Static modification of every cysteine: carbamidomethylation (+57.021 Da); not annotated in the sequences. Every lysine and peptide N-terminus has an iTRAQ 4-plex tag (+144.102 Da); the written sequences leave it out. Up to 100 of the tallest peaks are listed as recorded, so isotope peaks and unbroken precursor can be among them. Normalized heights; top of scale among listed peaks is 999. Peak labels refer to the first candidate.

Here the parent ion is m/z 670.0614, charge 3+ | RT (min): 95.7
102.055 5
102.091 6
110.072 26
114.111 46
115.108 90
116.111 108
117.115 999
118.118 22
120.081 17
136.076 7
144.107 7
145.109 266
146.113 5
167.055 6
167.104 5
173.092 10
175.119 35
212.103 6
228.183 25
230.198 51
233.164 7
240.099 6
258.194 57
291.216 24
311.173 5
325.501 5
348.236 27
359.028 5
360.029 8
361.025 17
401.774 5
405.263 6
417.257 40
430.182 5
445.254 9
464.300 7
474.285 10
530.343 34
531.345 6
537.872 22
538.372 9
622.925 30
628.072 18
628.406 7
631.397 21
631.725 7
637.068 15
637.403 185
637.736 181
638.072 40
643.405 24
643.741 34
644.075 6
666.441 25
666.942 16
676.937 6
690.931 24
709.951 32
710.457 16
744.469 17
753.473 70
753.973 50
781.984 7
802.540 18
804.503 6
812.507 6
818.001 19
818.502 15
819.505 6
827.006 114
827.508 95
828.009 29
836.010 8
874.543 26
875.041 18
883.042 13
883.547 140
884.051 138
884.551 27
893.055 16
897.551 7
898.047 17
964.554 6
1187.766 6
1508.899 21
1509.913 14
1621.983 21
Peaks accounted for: {"117.115": "tag reporter", "145.109": "whole tag", "637.403": "precursor-H3PO4+++", "637.736": "precursor-H3PO4+++ isotope", "827.006": "y12-H3PO4++", "116.111": "tag reporter", "827.508": "y12-H3PO4++ isotope", "115.108": "tag reporter", "753.473": "y11-H3PO4++", "258.194": "b1", "230.198": "a1", "753.973": "y11-H3PO4++ isotope", "114.111": "tag reporter", "638.072": "precursor-H3PO4+++ 2nd isotope", "417.257": "y3-H3PO4", "530.343": "y4-H3PO4", "622.925": "y8-H3PO4++", "828.009": "y12-H3PO4++ 2nd isotope", "348.236": "y2", "666.441": "y9-H3PO4++", "643.405": "y7++", "690.931": "b9++", "291.216": "y1", "118.118": "tag reporter isotope", "537.872": "y6-H3PO4++", "802.540": "y5-H3PO4", "120.081": "imm F", "666.942": "y9-H3PO4++ isotope", "474.285": "b3-H2O", "538.372": "y6-H3PO4++ isotope", "781.984": "b11-H3PO4++", "464.300": "a3", "405.263": "b2", "531.345": "y4-H3PO4 isotope", "146.113": "whole tag isotope", "401.774": "y5-H3PO4++"}
Peptide: LFSSSGLKKLS(+79.97)GK - 99%
Mods: phosphorylation on S11
Mass error: +0.3 ppm
Share of listed intensity explained: 75%
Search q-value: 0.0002
From protein: A-kinase anchor protein 12 (Akap12, Q9WTQ5)
Location: 503-515
Residues whose order the peaks leave open: S3-G6, L7-K9, L10-S11

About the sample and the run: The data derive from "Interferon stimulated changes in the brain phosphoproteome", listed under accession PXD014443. The sample was obtained from Mus musculus. Conditions of this sample: material: primary astrocytes; extract: singly phosphorylated peptides; fraction: 2. The protease used was trypsin. Spectra from Q Exactive.